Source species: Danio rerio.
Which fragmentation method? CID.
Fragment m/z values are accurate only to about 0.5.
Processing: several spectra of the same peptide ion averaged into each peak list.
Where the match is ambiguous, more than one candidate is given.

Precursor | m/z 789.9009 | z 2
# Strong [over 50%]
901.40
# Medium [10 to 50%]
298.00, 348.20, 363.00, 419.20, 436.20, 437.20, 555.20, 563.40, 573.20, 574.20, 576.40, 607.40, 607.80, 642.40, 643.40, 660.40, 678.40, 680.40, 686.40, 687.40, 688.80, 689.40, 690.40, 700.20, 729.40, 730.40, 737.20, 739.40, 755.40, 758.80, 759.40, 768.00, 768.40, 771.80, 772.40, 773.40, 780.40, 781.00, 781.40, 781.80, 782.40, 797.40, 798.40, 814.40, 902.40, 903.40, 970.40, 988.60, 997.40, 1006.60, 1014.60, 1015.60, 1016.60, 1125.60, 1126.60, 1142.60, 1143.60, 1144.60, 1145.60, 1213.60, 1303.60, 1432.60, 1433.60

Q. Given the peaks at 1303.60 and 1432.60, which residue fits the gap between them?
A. The spacing of 129.00 matches glutamate (E), whose residue mass is 129.04.

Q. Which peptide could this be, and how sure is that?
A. TTYAKLSQLHC(cam)EK - 0.99

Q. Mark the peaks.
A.
348.20 b3-H2O
419.20 b4-H2O
436.20 y3
437.20 b4
555.20 y4-H2O
573.20 y4
574.20 y4 13C
607.40 y10(2+)
660.40 b6-H2O
678.40 b6
686.40 y5
687.40 y5 13C
688.80 y11(2+)
739.40 y12(2+)
781.00 parent-H2O(2+)
814.40 y6
901.40 y7
902.40 y7 13C
988.60 b9-H2O
1006.60 b9
1014.60 y8
1015.60 y8 13C
1125.60 b10-H2O or y9-NH3
1142.60 y9
1143.60 b10
1144.60 b10 13C
1213.60 y10
1303.60 b11
1432.60 b12
1433.60 b12 13C